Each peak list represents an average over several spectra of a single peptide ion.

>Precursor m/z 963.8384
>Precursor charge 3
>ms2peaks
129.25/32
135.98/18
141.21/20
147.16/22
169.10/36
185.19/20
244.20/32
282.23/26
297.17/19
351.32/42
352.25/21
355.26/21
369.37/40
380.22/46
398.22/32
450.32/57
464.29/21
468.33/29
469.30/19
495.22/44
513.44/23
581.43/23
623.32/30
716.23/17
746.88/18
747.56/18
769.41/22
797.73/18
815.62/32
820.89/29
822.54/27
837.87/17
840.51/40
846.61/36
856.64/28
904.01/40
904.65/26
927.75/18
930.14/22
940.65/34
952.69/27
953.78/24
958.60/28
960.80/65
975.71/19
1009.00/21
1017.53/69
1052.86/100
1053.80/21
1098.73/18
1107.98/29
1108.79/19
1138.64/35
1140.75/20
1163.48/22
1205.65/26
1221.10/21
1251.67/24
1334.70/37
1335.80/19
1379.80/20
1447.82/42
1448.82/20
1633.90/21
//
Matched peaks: y1 +K (147.16) | y4 +AFV (464.29) | y7 +HTI (815.62) | y8 +H (952.69) | y9 +W (1138.64) | y10 +L (1251.67) | y11 +Q (1379.80) | y14++ +AQL (846.61) | y15++ +D (904.01) | y16++ +L (960.80) | y17++ +L (1017.53) | y18++ +A (1052.86) | b2-NH3 (169.10) | b4-NH3 (297.17) | b5-NH3 (398.22) | b8-NH3 (769.41) | b3++ or y1-H2O (129.25) | b15-H2O++ or y12++ (746.88)
Best match: QGAGTDQQALLDAQLQLWHHTIAFVK
Reliability: 0.99
Modified residues: none
Formula: C130H201N37O38
Theoretical neutral mass: 2888.4933 Da
Explained intensity: 35%
Cleavages seen: 12 of 25

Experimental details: The biological source of the sample is Zea mays. Fragmentation was carried out by HCD. Fragment tolerance: 0.5 m/z.